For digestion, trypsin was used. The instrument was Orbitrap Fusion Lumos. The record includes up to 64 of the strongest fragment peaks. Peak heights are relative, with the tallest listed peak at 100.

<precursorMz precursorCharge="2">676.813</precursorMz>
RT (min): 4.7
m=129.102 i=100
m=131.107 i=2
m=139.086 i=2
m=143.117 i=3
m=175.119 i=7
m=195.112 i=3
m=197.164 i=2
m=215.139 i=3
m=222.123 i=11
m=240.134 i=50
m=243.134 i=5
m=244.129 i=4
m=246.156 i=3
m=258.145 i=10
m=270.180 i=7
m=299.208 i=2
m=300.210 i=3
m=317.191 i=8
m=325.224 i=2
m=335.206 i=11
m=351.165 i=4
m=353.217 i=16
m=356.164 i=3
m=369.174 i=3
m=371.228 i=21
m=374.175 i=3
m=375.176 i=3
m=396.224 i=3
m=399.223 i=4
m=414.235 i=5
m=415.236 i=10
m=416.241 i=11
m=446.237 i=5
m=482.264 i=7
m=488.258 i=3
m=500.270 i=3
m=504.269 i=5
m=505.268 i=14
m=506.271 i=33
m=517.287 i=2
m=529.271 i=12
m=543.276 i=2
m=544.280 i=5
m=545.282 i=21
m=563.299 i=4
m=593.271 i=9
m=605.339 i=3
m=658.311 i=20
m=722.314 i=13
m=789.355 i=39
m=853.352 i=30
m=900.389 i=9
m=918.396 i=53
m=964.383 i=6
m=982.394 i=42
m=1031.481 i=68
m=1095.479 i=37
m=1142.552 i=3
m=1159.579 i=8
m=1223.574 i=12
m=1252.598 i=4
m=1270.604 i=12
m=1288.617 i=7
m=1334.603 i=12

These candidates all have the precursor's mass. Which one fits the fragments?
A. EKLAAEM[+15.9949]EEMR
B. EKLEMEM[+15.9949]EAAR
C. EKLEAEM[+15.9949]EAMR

Answer: B

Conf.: very strong
Peak annotations:
* 1031.481 = y9-CH4SO
* 918.396 = y8-CH4SO
* 240.134 = b2-H2O
* 982.394 = y8
* 789.355 = y7-CH4SO
* 1095.479 = y9
* 853.352 = y7
* 371.228 = b3
* 658.311 = y6-CH4SO
* 353.217 = b3-H2O
* 722.314 = y6
* 1223.574 = y10
* 529.271 = y5-CH4SO
* 258.145 = b2
* 593.271 = y5
* 317.191 = y3
* 1159.579 = y10-CH4SO
* 175.119 = y1
* 482.264 = b4-H2O
* 964.383 = y8-H2O
* 446.237 = y4
* 246.156 = y2
* 374.175 = internal LEM
* 500.270 = b4
* 356.164 = internal LEM-H2O